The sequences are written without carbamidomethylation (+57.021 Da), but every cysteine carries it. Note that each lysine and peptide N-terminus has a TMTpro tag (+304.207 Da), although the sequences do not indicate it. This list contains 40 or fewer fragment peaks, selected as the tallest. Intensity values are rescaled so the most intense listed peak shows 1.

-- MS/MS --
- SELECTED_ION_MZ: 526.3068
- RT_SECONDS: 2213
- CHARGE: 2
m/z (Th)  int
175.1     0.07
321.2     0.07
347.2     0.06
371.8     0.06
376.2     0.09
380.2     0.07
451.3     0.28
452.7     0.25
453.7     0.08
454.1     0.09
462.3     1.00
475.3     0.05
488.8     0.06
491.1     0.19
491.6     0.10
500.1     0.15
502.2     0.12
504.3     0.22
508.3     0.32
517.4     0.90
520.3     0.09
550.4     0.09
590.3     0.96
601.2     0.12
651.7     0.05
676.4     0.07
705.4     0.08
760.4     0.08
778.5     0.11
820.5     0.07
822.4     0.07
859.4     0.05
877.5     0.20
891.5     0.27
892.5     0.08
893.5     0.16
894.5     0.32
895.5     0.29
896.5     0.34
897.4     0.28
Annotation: 175.1 y1; 462.3 y4; 676.4 y6; 376.2 b1; 475.3 b2; 590.3 b3; 778.5 b5; 877.5 b6; 760.4 b5-18; 859.4 b6-18; 517.4 parent-18^2
Candidates:
1. AVDSTVR: near certain
Formula: C38[13C]7H79N11[15N]2O15; Monoisotopic mass: 1050.5994 Da; Precursor mass error: -0.3 ppm; Backbone bonds with an ion: 5 of 6; From protein: Xaa-Pro aminopeptidase (KY5_7929, A0A291QN39); Position in protein: 213-219; Protein's organism: Streptomyces formicae

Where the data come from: The biological source of the sample is Streptomyces formicae. Sample details: material: whole-cell biomass; medium: SFM agar; time: 5 days growth. Proteins were cut into peptides with trypsin. Instrument used: Orbitrap Eclipse. Fragmentation used: CID. MS2 resolution: low (0.5 m/z tolerance).